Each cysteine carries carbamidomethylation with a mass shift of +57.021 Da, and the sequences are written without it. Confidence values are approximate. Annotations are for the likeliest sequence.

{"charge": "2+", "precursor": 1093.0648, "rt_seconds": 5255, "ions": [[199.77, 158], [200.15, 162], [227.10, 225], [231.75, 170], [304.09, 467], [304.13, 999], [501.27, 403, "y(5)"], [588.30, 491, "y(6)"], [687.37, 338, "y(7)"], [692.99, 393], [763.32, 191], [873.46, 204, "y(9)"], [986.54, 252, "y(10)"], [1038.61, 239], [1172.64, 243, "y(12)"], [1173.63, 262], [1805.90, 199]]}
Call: GLSPEEAESLSVLSVVSPDAAK, probability 0.90
Modifications: none
Formula: C94H157N23O36
Share of listed intensity explained: 36%
Bond coverage: 6 of 21
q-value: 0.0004
Protein: Microtubule associated protein 1A (MAP1A, A0A3Q1M9Z4)
Residues: 1375-1396
Species: Bos taurus
Residues the ladder does not order: G1-L10, S11-V12, S14-V15, P18-K22

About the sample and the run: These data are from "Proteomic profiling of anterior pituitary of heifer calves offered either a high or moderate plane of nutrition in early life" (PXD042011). The biological source of the sample is Bos taurus. Recorded for this sample: material: anterior pituitary; treatment: high plane of nutrition; time: 21 weeks of age. Cleaved with trypsin. Mass spectrometer: Q Exactive HF. Fragmentation method: HCD.